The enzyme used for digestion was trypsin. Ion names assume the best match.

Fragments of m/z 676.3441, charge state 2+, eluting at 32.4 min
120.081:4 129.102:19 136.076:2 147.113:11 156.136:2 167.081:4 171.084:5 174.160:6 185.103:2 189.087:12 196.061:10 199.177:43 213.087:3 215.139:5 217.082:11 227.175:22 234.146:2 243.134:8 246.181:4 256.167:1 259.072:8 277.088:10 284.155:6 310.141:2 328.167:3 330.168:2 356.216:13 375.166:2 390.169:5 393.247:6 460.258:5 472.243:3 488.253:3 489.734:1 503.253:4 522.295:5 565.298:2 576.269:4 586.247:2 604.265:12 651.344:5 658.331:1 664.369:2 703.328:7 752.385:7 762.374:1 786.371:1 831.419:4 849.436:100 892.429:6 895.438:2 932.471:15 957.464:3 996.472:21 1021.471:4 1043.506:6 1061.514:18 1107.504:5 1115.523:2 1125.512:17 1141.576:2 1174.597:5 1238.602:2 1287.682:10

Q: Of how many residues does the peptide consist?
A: Peptide length = 11 residues.

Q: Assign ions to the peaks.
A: 147.11 is y1, 246.18 is y2, 393.25 is y3, 522.30 is y4, 651.34 is y5, 752.39 is y6, 849.44 is y7, 996.47 is y8, 1125.51 is y9, 1238.60 is y10, 227.18 is b2, 356.22 is b3, 503.25 is b4, 129.10 is y1-H2O, 831.42 is y7-H2O, 932.47 is y8-CH4SO, 489.73 is y8-H2O²⁺, 1061.51 is y9-CH4SO, 1107.50 is y9-H2O, 1174.60 is y10-CH4SO, 895.44 is b8-CH4SO, 1141.58 is b10-CH4SO, 199.18 is a2, 215.14 is int(LE-CO), 243.13 is int(LE), 277.09 is int(EM[Oxidation]), 390.17 is int(LEM[Oxidation]), 604.27 is int(PTEEF), 703.33 is int(PTEEFV), 120.08 is imm F

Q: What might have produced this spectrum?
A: LLEM[Oxidation]PTEEFVK
Match probability: 0.99

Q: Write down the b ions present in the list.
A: b2, b3 and b4.